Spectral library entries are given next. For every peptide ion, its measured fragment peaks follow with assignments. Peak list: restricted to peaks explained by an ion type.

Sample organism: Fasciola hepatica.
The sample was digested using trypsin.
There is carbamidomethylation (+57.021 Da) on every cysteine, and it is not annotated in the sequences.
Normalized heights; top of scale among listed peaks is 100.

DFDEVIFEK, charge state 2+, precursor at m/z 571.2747
235.11 80 a2
245.08 9 int DE
263.10 18 b2
276.15 7 y2
344.15 12 int DEV
378.14 7 b3
423.22 22 y3
489.15 5 b4-H2O
507.18 10 b4
536.31 25 y4
606.24 5 b5
635.39 18 y5
719.32 10 b6
764.42 30 y6
879.44 100 y7
1141.54 21 precursor
Probability: 99%

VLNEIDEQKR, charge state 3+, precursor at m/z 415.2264
185.16 22 a2
357.18 7 int LNE
459.24 11 y7²⁺
507.76 6 y8-NH3²⁺
560.32 9 y4
675.34 27 y5
788.43 14 y6
917.48 4 y7
1031.51 100 y8
1144.60 28 y9
Probability: 99%